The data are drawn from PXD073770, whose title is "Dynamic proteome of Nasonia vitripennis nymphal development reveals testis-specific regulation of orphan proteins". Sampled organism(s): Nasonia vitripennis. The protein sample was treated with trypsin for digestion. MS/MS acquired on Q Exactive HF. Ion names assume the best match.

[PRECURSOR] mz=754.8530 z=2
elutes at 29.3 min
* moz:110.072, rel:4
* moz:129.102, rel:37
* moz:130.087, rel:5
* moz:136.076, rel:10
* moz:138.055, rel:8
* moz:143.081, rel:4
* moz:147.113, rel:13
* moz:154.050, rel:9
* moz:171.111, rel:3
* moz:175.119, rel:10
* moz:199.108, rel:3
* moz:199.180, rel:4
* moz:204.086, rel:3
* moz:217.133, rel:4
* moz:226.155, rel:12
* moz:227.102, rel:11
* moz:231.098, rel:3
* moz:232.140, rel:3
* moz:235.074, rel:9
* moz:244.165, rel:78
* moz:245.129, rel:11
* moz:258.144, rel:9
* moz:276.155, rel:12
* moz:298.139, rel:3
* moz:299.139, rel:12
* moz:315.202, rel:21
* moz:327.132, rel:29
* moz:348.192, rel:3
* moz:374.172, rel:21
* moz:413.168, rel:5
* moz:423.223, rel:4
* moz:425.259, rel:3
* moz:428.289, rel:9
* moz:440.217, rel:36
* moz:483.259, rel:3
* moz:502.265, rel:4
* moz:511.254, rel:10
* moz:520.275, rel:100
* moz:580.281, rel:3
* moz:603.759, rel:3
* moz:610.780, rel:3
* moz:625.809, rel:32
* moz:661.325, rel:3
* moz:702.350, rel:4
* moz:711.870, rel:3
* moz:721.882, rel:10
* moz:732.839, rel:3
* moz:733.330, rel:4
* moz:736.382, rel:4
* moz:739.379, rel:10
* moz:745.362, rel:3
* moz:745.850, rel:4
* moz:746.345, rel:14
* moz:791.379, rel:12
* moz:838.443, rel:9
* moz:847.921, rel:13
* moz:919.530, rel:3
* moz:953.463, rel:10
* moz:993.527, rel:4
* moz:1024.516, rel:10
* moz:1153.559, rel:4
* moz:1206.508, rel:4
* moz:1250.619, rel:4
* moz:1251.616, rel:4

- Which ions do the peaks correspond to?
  {"y1": 175.12, "y3": 425.26, "y6": 739.38, "y7": 838.44, "y8": 953.46, "y9": 1024.52, "y10": 1153.56, "y11": 1250.62, "y11++": 625.81, "a2": 231.10, "precursor-H2O++": 745.85, "precursor-NH3++": 746.35, "imm. H": 110.07, "y11 M+1": 1251.62}

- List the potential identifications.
  EEPEADVNAEHLR
Match probability: 99%

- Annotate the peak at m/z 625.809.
  Ion y11++ is the peak at m/z 625.809: the last 11 residues (PEADVNAEHLR), charge 2+.

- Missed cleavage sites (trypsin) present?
  Count: 0.

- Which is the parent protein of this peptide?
  E3 ubiquitin-protein ligase TRIP12 (A0A7M7QLQ5), residues 1417 to 1429; the same sequence is also encoded elsewhere (other genes: 7).

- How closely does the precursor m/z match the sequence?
  The calculated m/z comes out at 754.8524, for an error of +0.8 ppm.